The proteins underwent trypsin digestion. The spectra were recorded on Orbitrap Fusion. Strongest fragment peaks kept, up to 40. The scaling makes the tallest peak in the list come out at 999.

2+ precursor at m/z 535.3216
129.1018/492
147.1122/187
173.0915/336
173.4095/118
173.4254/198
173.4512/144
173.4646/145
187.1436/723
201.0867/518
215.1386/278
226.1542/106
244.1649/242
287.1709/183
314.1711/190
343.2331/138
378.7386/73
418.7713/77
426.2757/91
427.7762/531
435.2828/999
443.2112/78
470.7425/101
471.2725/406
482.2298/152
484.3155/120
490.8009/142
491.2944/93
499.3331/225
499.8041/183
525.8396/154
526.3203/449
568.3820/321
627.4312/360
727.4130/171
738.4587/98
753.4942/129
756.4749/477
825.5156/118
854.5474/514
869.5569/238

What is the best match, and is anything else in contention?
AEIEKRPVK
Conf.: almost certain, 99%

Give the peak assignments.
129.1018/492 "y1-H2O"
147.1122/187 "y1"
173.0915/336 "a2"
173.4095/118 "?"
173.4254/198 "?"
173.4512/144 "?"
173.4646/145 "?"
187.1436/723 "?"
201.0867/518 "b2"
215.1386/278 "?"
226.1542/106 "?"
244.1649/242 "?"
287.1709/183 "?"
314.1711/190 "b3"
343.2331/138 "y3"
378.7386/73 "y6++"
418.7713/77 "?"
426.2757/91 "y7-H2O++"
427.7762/531 "?"
435.2828/999 "y7++"
443.2112/78 "b4"
470.7425/101 "?"
471.2725/406 "?"
482.2298/152 "?"
484.3155/120 "?"
490.8009/142 "y8-H2O++"
491.2944/93 "y8-NH3++"
499.3331/225 "y4"
499.8041/183 "y8++"
525.8396/154 "?"
526.3203/449 "precursor-H2O++"
568.3820/321 "?"
627.4312/360 "y5"
727.4130/171 "b6"
738.4587/98 "y6-H2O"
753.4942/129 "?"
756.4749/477 "y6"
825.5156/118 "?"
854.5474/514 "?"
869.5569/238 "y7"

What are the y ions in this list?
y1, y3, y4, y5, y6, y7 and y8.

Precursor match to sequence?
-0.5 ppm, based on a calculated m/z of 535.3218.

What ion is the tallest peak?
The annotation at m/z 435.2828 is y7++, which stands for the last 7 residues (IEKRPVK), charge 2+.